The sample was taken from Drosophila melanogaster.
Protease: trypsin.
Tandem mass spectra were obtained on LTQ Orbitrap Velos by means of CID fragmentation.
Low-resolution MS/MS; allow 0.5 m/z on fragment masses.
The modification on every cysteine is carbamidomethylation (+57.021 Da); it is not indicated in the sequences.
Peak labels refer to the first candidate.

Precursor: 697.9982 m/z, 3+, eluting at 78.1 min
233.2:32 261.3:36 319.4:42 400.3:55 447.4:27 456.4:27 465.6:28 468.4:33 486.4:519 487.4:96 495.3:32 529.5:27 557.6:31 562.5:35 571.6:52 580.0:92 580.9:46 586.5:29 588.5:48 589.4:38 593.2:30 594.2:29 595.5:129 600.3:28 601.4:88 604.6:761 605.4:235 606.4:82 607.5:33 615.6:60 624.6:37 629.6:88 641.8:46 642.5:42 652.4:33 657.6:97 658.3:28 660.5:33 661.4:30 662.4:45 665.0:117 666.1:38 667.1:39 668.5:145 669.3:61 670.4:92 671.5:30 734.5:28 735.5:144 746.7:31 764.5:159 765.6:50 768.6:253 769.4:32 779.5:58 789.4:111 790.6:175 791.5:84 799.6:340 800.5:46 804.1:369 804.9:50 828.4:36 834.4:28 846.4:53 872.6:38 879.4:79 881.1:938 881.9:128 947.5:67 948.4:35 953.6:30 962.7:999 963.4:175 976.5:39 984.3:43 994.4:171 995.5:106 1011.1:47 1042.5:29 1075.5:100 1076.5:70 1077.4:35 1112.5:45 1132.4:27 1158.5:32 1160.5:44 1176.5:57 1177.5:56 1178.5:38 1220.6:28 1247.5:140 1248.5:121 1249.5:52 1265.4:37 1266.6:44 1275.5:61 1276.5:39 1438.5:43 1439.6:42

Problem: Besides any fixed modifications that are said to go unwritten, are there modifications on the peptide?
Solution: Modifications to report: none.

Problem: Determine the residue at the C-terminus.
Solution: Arginine [R].

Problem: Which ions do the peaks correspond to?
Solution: [(486.4, "y4"), (601.4, "y5 +D"), (764.5, "y6 +Y"), (879.4, "y7 +D"), (1042.5, "y8 +Y"), (657.6, "y11++ +PSS"), (735.5, "y12++ +R"), (799.6, "y13++ +Q"), (881.1, "y14++ +Y"), (962.7, "y15++ +Y"), (1011.1, "y16++ +P"), (495.3, "b4"), (779.5, "b6 +QR"), (665.0, "b11++"), (804.1, "b13++ +YD"), (468.4, "y4-H2O"), (790.6, "y13-H2O++"), (487.4, "y4 M+1"), (765.6, "y6 M+1")]

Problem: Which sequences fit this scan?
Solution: APYYQRPSSYDYDPTLR - 0.99